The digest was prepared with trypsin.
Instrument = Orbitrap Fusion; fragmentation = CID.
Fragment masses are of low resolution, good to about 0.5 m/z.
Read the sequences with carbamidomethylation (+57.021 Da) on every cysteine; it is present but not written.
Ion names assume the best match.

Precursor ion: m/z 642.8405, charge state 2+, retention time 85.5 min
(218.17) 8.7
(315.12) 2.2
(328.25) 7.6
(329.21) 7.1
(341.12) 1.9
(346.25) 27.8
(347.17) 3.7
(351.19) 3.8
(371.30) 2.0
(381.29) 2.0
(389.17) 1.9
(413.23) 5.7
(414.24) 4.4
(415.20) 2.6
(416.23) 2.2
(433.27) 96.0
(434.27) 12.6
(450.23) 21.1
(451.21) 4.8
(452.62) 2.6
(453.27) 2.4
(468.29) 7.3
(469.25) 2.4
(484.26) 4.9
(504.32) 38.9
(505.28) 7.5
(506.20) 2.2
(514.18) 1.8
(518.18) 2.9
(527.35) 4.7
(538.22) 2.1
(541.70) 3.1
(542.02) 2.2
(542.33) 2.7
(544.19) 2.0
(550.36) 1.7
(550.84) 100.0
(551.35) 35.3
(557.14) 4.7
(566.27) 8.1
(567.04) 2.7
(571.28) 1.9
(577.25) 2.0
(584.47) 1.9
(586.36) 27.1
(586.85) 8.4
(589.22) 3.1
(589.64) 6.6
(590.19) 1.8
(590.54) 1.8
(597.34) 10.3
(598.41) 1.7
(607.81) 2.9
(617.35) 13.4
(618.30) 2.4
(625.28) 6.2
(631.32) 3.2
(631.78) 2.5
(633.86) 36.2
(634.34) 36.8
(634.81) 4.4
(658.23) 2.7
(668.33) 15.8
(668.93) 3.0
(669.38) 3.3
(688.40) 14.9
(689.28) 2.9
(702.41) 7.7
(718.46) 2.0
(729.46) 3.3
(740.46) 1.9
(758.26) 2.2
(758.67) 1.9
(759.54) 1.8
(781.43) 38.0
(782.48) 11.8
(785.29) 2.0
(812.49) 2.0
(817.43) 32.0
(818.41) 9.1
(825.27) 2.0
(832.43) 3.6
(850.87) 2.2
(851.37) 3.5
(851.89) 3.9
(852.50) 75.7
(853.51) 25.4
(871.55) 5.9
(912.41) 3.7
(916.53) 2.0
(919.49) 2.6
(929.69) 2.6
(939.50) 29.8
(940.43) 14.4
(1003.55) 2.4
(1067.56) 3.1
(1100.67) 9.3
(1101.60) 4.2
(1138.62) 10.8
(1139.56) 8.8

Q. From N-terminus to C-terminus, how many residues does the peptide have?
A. 13 residues in total.

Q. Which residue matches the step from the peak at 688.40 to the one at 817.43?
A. For a gap of 129.03, the match is glutamate (E), with residue mass 129.04.

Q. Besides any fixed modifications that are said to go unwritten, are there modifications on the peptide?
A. Yes, the peptide has acetylation on the N-terminus.

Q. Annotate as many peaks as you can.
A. 218.17 = y2 | 328.25 = y3-18 | 346.25 = y3 | 351.19 = b4-18 | 433.27 = y4 | 434.27 = y4 13C | 450.23 = b5-18 | 451.21 = b5-18 13C | 468.29 = b5 | 469.25 = b5 13C | 504.32 = y5 | 505.28 = y5 13C | 550.84 = y11(2+) | 586.36 = y12(2+) | 597.34 = b6 | 598.41 = b6 13C | 617.35 = y6 | 618.30 = y6 13C | 633.86 = p-18(2+) | 668.33 = b7 | 688.40 = y7 | 689.28 = y7 13C | 781.43 = b8 | 782.48 = b8 13C | 817.43 = y8 | 818.41 = y8 13C | 852.50 = b9 | 853.51 = b9 13C | 939.50 = b10 | 940.43 = b10 13C | 1003.55 = y10 | 1067.56 = b11 | 1100.67 = y11 | 1101.60 = y11 13C | 1138.62 = b12 | 1139.56 = b12 13C

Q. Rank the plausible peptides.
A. {"(+42.01)-AAPSVEALASQAK": "almost certain"}